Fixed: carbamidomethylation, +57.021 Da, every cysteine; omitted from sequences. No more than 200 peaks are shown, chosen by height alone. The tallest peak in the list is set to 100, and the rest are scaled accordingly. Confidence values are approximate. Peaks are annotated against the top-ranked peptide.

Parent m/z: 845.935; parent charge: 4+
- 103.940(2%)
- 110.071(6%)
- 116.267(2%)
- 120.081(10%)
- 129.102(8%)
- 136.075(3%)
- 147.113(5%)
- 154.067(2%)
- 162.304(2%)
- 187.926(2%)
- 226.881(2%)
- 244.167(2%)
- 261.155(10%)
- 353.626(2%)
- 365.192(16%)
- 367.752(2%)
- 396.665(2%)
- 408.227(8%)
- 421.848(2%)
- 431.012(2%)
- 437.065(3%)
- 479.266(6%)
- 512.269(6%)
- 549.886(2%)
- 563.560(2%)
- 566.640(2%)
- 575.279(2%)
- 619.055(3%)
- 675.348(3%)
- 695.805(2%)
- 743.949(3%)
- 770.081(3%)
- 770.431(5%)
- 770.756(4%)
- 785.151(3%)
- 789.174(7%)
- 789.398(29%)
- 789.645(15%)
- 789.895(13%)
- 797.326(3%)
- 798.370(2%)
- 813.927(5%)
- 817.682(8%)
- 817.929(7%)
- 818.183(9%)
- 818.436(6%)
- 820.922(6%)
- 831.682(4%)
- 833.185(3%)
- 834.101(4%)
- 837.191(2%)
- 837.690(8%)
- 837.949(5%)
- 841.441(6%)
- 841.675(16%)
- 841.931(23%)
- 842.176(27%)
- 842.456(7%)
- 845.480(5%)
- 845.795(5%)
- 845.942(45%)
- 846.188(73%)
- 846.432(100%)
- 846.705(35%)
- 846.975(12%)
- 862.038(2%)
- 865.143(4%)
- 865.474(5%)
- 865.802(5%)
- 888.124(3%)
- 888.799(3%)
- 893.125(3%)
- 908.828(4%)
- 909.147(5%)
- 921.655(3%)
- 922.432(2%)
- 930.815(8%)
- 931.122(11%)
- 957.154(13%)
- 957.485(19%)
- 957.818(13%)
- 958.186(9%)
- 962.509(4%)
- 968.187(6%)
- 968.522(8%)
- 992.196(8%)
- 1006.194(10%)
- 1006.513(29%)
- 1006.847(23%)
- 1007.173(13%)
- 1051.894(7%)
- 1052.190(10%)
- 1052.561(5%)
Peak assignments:
y1+ 147.113
y2+ 261.155
y3+ 408.227
y4+ 479.266
y20+++ 770.081
y25+++ 957.154
y26+++ 1006.194
b3+ 365.192
b4+ 512.269
y1-H2O+ 129.102
y9-NH3+ 1052.561
precursor-H2O++++ 841.441
precursor-NH3++++ 841.675
precursor++++ 845.942
immonium H 110.071
immonium F 120.081
immonium Y 136.075
precursor-NH3++++ isotope 841.931
precursor-NH3++++ 2nd isotope 842.176
precursor++++ isotope 846.188
precursor++++ 2nd isotope 846.432
y25+++ isotope 957.485
y25+++ 2nd isotope 957.818
Possible sequences:
  LNHFFEGVEARVAQGIREEEVSYQLAFNK - probable, 90%
PTMs: none
Formula: C152H230N42O46
Monoisotopic mass: 3379.6949 Da
Bonds covered: 7 of 28
Protein: Exocyst complex component 1 (EXOC1, Q9NV70)
Precursor neutral mass: 3379.711 Da

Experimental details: The analysed material came from Homo sapiens. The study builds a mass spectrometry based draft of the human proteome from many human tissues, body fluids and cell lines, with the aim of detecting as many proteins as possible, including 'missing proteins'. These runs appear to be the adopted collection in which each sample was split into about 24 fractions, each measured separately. The proteins were cleaved with trypsin. The experiment used HCD for fragmentation.